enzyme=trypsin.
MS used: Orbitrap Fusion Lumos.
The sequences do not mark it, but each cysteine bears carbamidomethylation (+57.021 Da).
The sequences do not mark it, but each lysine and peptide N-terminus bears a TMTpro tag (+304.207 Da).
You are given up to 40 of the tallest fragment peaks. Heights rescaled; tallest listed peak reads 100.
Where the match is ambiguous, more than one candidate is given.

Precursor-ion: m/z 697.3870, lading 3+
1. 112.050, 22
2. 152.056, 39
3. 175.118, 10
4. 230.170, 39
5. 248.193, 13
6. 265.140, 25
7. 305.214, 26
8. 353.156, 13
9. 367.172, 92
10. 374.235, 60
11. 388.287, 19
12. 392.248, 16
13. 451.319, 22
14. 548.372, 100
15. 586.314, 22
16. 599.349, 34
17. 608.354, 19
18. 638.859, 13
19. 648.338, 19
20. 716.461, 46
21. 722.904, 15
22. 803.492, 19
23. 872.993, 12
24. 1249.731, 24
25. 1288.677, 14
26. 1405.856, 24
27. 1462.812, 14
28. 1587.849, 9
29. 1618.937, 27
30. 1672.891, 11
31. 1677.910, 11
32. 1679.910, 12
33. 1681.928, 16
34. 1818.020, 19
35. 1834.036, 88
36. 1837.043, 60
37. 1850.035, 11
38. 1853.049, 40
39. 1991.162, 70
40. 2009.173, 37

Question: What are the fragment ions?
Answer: 305.214 [intact tag], 451.319 [y1], 548.372 [y2], 586.314 [b3-H3PO4], 638.859 [b7-H3PO4++], 716.461 [y4], 722.904 [b9-H3PO4++], 803.492 [y5], 1618.937 [y10]

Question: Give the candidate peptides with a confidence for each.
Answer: S[Phospho]PDGNKSPAPK
ID confidence: 99%

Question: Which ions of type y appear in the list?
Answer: y1, y2, y4, y5 and y10.

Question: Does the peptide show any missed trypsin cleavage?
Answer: 1 found, after K6.

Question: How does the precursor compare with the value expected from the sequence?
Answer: m/z calculated: 697.3870. Resulting error: +0.1 ppm.

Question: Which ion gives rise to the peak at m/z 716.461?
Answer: That peak, m/z 716.461, is y4: the last 4 residues (PAPK), charge 1+.